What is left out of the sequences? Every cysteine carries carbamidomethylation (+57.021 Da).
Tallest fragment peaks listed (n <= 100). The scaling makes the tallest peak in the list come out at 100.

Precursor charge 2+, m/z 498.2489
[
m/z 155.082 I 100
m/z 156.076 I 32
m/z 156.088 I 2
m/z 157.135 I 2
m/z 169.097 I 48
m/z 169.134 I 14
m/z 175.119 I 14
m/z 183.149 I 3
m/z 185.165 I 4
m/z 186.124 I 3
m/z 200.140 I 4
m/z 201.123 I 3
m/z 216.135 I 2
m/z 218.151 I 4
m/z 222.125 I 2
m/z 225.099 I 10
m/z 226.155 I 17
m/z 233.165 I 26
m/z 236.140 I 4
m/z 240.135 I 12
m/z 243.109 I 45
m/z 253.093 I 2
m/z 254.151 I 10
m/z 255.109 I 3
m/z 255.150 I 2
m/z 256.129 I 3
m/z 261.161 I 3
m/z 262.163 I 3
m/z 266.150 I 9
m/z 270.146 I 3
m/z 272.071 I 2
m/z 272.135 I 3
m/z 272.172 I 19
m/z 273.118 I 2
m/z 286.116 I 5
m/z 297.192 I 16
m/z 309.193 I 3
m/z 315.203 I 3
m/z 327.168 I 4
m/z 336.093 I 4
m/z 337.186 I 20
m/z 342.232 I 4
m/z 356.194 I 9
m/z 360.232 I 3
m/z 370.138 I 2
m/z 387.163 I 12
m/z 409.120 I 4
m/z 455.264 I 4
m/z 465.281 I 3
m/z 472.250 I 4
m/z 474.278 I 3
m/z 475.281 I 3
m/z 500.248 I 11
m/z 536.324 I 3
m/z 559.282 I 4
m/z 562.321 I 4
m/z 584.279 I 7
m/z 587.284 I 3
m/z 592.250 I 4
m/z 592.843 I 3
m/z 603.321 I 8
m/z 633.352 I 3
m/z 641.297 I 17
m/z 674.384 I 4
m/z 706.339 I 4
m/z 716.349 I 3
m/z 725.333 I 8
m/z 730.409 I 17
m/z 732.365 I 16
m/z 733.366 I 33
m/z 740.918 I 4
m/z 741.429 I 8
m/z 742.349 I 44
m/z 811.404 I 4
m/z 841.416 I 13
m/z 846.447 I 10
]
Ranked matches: {"GPVTGNNISH": "near certain"}
Molecular formula: C41H66N14O15
Bond coverage: 7 of 9
Precursor neutral mass: 994.483 Da
Explained peaks: 155.082 = b2, 243.109 = y2, 742.349 = y7, 156.076 = y1, 337.186 = b4-H2O, 641.297 = y6, 226.155 = a3, 841.416 = y8, 387.163 = int TGNN, 225.099 = y2-H2O, 254.151 = b3, 356.194 = y3, 584.279 = y5, 286.116 = int GNN, 236.140 = b3-H2O, 201.123 = int VT, 255.109 = int TGN-H2O, 273.118 = int TGN

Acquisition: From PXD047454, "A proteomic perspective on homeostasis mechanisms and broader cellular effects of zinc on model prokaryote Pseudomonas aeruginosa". Species: Pseudomonas aeruginosa PAO1. The sample: material: cells; medium: M9 minimal medium; time: 16 h (mid-log phase). Cleaved with trypsin. Data were collected on Q Exactive.